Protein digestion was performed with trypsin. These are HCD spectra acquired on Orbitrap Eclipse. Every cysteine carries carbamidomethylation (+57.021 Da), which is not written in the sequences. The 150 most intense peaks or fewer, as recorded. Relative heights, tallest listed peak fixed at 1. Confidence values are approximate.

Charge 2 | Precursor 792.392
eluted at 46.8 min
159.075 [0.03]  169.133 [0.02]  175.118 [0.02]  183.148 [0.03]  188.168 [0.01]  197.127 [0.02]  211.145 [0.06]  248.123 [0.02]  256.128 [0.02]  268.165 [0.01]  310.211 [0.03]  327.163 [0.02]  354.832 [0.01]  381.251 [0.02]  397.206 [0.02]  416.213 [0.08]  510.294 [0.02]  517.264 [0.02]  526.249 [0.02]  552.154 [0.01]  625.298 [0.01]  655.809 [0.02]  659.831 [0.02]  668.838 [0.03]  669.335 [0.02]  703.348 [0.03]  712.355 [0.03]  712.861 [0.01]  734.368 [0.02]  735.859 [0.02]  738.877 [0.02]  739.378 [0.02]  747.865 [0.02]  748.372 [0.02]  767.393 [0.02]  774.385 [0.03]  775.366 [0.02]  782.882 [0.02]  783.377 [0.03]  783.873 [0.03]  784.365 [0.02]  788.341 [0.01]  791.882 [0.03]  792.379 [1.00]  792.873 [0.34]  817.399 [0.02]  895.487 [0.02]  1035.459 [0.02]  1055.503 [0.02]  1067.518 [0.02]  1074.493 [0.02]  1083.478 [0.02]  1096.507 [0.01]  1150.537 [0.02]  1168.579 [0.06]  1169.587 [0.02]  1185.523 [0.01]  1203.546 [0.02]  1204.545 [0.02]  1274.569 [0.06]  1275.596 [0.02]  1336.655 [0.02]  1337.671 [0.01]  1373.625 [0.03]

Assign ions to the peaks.
248.123 y3 +SAA, 416.213 y5 +PA, 517.264 y6 +T, 817.399 y9 +KGD, 1074.493 y11 +EQ, 1203.546 y12 +E, 1274.569 y13 +A, 1373.625 y14 +V, 735.859 y15²⁺ +P, 211.145 b2 +LP, 310.211 b3 +V, 381.251 b4 +A, 510.294 b5 +E, 767.393 b7 +EQ, 895.487 b8 +K, 1067.518 b10 +GD, 1168.579 b11 +T, 1336.655 b13 +PA, 668.838 b13²⁺, 712.355 b14²⁺ +S, 747.865 b15²⁺ +A, 1185.523 y12-H2O, 659.831 b13-H2O²⁺, 703.348 b14-H2O²⁺, 738.877 b15-H2O²⁺, 183.148 a2, 783.377 prec-H2O²⁺, 783.873 prec-NH3²⁺, 159.075 internal AS, 169.133 internal PV-CO, 197.127 internal PV, 256.128 internal PAS, 268.165 internal PVA, 327.163 internal PASA, 397.206 internal PVAE, 526.249 internal PVAEE, 669.335 b13²⁺ isotope, 712.861 b14²⁺ isotope, 739.378 b15-H2O²⁺ isotope, 748.372 b15²⁺ isotope, 1169.587 b11 isotope, 1204.545 y12 isotope

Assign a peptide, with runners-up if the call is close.
1. LPVAEEQKGDTPASAA	firm, 99%